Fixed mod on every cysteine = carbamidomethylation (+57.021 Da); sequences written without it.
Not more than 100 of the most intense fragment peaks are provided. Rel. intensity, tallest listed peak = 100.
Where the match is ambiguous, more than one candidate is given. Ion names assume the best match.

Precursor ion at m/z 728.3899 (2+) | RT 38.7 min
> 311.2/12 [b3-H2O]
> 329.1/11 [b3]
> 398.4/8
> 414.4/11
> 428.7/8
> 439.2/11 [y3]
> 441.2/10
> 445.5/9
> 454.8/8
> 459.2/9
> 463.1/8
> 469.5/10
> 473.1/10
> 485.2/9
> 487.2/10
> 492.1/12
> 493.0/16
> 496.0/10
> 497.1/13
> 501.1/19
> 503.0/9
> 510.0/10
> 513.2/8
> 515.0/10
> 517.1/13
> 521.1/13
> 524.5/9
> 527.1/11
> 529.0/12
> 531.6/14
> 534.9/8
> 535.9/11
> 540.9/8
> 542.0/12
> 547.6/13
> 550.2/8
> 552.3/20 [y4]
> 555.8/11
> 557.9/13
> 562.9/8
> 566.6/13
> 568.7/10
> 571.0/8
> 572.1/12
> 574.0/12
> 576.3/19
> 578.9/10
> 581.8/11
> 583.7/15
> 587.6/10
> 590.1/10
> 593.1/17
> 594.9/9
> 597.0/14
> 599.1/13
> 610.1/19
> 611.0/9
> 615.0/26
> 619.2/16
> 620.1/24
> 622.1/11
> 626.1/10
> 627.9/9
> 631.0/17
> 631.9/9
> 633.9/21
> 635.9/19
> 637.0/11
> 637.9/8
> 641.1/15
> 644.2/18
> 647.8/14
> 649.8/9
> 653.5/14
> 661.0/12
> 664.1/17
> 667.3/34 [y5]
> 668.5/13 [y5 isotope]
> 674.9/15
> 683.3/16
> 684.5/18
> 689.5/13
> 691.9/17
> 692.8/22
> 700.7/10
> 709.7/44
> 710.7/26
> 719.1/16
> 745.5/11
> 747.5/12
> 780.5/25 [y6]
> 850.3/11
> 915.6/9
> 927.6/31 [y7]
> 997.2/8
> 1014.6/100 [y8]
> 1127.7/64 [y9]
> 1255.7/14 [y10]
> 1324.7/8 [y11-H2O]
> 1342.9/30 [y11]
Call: ISQLSFLDLYEK
Probability: 85%
Other contenders: ISQLSFIDLYEK (confidence 15%)
Modified residues: none
Molecular formula: C68H106N14O21
Theoretical neutral mass: 1454.7657 Da
Precursor error: -0.3 ppm
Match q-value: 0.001
Order taken from the database: Y10-K12

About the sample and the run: The sample: run type: fraction series; organism: Candidatus Nanohaloarchaeum antarcticus with Halorubrum lacusprofundi (enrichment co-culture); material: cells (whole cell protein extract); extract: SDS-PAGE gel slice, in-gel trypsin digest; fraction: gel slice 175-315 kDa. Digestion was done with trypsin. Note that the instrument was Orbitrap Fusion Lumos. Fragments were measured at unit resolution, so match them within 0.5 m/z.